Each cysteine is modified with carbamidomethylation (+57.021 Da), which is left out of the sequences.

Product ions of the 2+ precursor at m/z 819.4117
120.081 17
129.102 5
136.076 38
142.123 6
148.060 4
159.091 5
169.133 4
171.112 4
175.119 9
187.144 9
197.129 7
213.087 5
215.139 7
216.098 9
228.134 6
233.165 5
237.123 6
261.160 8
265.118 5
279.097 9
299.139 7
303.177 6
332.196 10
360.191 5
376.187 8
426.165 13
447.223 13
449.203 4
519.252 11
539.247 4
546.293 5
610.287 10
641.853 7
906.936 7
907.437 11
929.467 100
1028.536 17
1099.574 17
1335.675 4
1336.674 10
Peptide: YDFLAVPVVDSEQR (99%)
Chemical formula: C74H112N18O24
Theoretical neutral mass: 1636.8097 Da
Precursor mass error: -0.5 ppm
Intensity explained: 71%
Backbone bonds with an ion: 8 of 13
Ion assignments:
- y1 +R, 175.12
- y2 +Q, 303.18
- y4 +SE, 519.25
- y8, 929.47
- y9 +V, 1028.54
- y10 +A, 1099.57
- b2 +YD, 279.10
- b3 +F, 426.17
- b4 +L, 539.25
- b5 +A, 610.29
- VP-28 internal, 169.13
- AV internal, 171.11
- VP internal, 197.13
- FL-28 internal, 233.17
- FL internal, 261.16
- FLA internal, 332.20
- DFL internal, 376.19
- DFLA internal, 447.22
- immonium F, 120.08
- immonium Y, 136.08

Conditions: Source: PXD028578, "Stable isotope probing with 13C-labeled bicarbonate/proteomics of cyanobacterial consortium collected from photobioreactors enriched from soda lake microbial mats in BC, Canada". The sample comes from Phormidium sp. OSCR. Sample conditions: material: cell pellet; treatment: 13C-bicarbonate (2% 13C); setting: stirred photobioreactor, 16:8 h light:dark. The protein sample was treated with trypsin for digestion. The fragmentation method was HCD, and the measurements were made on Q Exactive.